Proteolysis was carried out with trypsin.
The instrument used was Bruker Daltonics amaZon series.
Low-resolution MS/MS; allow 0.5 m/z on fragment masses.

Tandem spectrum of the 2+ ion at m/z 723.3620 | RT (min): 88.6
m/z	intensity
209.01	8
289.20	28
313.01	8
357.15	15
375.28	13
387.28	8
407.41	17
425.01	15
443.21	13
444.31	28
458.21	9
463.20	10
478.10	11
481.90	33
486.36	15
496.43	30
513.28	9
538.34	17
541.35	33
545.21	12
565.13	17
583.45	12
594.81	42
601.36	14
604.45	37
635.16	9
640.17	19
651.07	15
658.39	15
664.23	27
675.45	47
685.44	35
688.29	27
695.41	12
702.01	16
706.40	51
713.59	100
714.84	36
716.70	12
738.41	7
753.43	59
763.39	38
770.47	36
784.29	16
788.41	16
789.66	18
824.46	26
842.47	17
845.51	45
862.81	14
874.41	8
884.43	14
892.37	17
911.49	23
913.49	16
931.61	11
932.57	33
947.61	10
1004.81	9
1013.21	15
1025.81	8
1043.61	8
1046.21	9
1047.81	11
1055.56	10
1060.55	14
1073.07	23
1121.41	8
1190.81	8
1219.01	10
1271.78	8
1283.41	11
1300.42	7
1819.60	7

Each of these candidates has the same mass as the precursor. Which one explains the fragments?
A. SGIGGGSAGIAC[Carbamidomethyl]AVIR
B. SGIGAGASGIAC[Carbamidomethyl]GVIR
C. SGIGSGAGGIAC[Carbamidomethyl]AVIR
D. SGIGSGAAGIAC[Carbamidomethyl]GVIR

B. Matching the b and y ions to the spectrum gives 5 for A, 15 for B, 5 for C and 12 for D.

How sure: very high
Explained peaks: {"387.28": "y3", "444.31": "y4", "604.45": "y5", "675.45": "y6", "788.41": "y7", "845.51": "y8", "932.57": "y9", "1060.55": "y11", "594.81": "y13++", "443.21": "b6", "601.36": "b8", "658.39": "b9", "842.47": "b11", "1271.78": "b15", "770.47": "y7-H2O", "1043.61": "y11-NH3", "496.43": "b7-H2O", "753.43": "b10-H2O", "824.46": "b11-H2O", "486.36": "a7"}